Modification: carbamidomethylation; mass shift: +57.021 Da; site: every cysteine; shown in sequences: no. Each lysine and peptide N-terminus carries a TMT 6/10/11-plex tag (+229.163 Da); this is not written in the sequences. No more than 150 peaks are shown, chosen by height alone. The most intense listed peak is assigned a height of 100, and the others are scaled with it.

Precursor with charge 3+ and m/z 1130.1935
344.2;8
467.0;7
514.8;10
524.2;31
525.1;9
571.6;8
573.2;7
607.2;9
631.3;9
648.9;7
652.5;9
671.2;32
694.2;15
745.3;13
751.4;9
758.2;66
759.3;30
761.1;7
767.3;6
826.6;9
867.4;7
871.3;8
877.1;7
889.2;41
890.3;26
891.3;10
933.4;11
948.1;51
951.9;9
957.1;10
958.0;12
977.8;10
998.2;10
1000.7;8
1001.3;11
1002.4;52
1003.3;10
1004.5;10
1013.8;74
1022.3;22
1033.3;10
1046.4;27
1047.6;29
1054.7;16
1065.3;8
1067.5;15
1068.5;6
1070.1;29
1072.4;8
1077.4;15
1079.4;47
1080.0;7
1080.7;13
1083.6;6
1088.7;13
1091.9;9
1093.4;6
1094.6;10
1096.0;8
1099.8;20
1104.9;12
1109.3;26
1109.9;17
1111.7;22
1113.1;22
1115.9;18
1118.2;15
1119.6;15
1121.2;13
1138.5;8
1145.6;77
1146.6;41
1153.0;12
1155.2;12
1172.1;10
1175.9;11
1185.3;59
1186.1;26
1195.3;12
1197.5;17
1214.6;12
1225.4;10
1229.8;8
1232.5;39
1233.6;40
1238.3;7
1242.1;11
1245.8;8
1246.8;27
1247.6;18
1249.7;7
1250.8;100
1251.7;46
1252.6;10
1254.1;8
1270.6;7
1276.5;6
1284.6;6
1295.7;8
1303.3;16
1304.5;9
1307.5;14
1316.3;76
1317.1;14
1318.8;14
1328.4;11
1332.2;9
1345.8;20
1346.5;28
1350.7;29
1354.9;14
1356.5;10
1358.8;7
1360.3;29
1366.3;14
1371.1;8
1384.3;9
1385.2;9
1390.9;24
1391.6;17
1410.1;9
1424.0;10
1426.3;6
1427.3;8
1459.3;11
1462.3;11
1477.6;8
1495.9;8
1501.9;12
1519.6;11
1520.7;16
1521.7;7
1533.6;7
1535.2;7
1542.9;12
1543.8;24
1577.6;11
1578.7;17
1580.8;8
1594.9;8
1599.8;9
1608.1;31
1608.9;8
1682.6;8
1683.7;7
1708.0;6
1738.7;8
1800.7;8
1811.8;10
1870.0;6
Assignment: EEDAASTLVTGSEYETMLTEIMSM(+15.99)GYER (0.99)
Modifications: oxidation on M24 | Explained intensity: 37% | Backbone bonds with an ion: 16 of 27 | Protein: UV excision repair protein RAD23 homolog A (RAD23A, P54725) | Protein's organism: Homo sapiens | Observed mass: 3387.559 Da
Explained peaks: 524.2 -> y4+; 671.2 -> y5+; 758.2 -> y6+; 889.2 -> y7+; 1002.4 -> y8+; 1232.5 -> y10+; 1577.6 -> y13+; 1072.4 -> y18++; 1172.1 -> y20++; 745.3 -> b5+; 933.4 -> b7+; 1046.4 -> b8+; 1145.6 -> b9+; 1519.6 -> b13+; 1811.8 -> b15+; 957.1 -> b16++; 1022.3 -> b17++; 1079.4 -> b18++; 1250.8 -> b21++; 1316.3 -> b22++; 1608.1 -> b27++; 871.3 -> y7-H2O+; 948.1 -> b16-H2O++; 1350.7 -> b23-H2O++; 525.1 -> y4+ M+1; 759.3 -> y6+ M+1; 890.3 -> y7+ M+1; 1003.3 -> y8+ M+1; 1146.6 -> b9+ M+1

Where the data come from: Source species: Homo sapiens. Sample details: material: formalin-fixed paraffin-embedded tumour tissue; clinical group: soft tissue sarcoma; mixed: 10 sarcoma patient samples plus pooled reference; fraction: high-pH fraction 05. Enzymatic digestion was performed using trypsin. MS instrument: Orbitrap Fusion Lumos | fragmentation: CID. The fragment scans are low resolution (about ±0.5 m/z).